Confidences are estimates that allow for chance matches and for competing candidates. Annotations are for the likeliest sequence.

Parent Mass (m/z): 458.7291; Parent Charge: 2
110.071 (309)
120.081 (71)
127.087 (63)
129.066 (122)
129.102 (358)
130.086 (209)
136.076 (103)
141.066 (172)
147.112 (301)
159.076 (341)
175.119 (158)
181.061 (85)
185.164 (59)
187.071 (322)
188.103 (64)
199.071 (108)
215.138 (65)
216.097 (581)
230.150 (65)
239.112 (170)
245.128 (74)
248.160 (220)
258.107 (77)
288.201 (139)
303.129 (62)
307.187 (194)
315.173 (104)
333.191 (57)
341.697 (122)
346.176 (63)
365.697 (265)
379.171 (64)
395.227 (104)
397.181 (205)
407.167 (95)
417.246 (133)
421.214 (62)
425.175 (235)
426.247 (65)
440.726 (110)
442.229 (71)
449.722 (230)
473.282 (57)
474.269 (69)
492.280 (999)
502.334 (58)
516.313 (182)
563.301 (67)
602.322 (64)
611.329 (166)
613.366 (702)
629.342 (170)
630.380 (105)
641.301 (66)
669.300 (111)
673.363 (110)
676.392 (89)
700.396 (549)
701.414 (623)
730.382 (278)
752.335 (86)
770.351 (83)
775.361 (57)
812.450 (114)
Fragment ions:
m/z 147.112: y1
m/z 248.160: y2
m/z 395.227: y3
m/z 492.280: y4
m/z 629.342: y5
m/z 315.173: y5^2
m/z 730.382: y6
m/z 365.697: y6^2
m/z 187.071: b2
m/z 425.175: b4
m/z 669.300: b6
m/z 770.351: b7
m/z 129.102: y1-H2O
m/z 130.086: y1-NH3
m/z 230.150: y2-H2O
m/z 474.269: y4-H2O
m/z 611.329: y5-H2O
m/z 421.214: y7-H2O^2
m/z 407.167: b4-H2O
m/z 752.335: b7-H2O
m/z 159.076: a2
m/z 397.181: a4
m/z 641.301: a6
m/z 449.722: precursor-H2O^2
m/z 239.112: internal TH
m/z 245.128: internal PF
m/z 346.176: internal PFT
m/z 110.071: H immonium
m/z 120.081: F immonium
Best candidate: GETHPFTK
Reliability: very high, 99%
Share of listed intensity explained: 52%
Cleavage: one end was not made by the enzyme
Order taken from the database: G1-E2

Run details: The biological material was derived from Homo sapiens. Biopsy ground in liquid nitrogen, TCA/acetone precipitation, urea solubilisation, reduction/alkylation, trypsin digestion; EASY-nLC 1200 nanoflow LC, Orbitrap Exploris 480, label-free. Conditions of this sample: material: colon biopsy tissue; clinical group: severe ulcerative colitis; treatment: none (no infliximab history). The digesting enzyme was trypsin. The peptide ions were fragmented by HCD; the mass spectrometer was Orbitrap Exploris 480.